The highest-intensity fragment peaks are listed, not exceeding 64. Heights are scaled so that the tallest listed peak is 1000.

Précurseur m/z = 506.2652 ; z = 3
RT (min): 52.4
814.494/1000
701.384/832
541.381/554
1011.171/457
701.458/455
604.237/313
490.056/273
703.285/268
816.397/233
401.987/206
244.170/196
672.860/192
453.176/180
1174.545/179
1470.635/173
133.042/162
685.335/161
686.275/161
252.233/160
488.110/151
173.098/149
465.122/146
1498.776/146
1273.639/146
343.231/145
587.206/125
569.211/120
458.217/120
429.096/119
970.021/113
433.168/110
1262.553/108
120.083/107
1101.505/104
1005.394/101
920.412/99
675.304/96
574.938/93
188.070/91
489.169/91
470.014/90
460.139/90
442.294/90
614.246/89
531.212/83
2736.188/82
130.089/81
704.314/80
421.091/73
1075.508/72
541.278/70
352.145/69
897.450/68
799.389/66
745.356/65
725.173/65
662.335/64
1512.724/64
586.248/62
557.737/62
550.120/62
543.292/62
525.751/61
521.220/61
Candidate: ATMENGVLC[Carbamidomethyl]VVVPK (very strong, 99%)
Mods: carbamidomethylation on C9
Elemental formula: C65H113N17O20S2
Precursor mass error: -3.4 ppm
Matched intensity: 35%
Cleavages seen: 9 of 13
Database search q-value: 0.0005
Precursor neutral mass: 1515.774 Da
Residues the ladder does not order: A1-T2, M3-E4, N5-G6, P13-K14
Fragment ions: y2 244.170; y3 343.231; y4 442.294; y5 541.381; y7 814.494; y12^2+ 672.860; b4 433.168; b6 604.237; b8 816.397; b10 1075.508; b11 1174.545; b12 1273.639; y1-NH3 130.089; b6-NH3 587.206; b7-NH3 686.275

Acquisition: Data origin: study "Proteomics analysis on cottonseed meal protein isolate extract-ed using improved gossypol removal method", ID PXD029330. Derived from Gossypium hirsutum. Recorded for this sample: material: cottonseed meal protein isolate; treatment: gossypol removal (phosphoric acid in ethanol). The proteins had been digested by trypsin. The instrument in this experiment was TripleTOF 6600.